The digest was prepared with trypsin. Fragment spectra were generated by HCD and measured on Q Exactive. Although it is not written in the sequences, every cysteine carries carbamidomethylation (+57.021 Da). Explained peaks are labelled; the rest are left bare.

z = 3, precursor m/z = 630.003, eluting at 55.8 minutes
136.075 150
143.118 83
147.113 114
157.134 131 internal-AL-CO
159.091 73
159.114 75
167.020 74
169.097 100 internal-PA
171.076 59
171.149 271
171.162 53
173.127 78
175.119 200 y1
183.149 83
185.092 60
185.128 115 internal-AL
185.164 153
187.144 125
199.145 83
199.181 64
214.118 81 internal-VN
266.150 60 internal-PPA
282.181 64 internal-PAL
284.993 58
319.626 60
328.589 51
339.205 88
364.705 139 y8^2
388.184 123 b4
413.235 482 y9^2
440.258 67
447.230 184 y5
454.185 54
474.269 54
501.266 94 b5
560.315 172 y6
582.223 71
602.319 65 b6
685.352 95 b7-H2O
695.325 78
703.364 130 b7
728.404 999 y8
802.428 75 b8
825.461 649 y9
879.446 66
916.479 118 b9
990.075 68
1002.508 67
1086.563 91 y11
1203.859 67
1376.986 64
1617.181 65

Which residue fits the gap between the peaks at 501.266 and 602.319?
Difference 101.053, in line with threonine (T) (residue mass 101.048).

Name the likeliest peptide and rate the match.
* SGKDITTVNFPPALASGGR | 99%

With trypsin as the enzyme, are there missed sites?
1 skipped, after K3.

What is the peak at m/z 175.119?
m/z 175.119: y1, the last residue (R), charge 1+.

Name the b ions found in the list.
b4, b5, b6, b7, b8 and b9.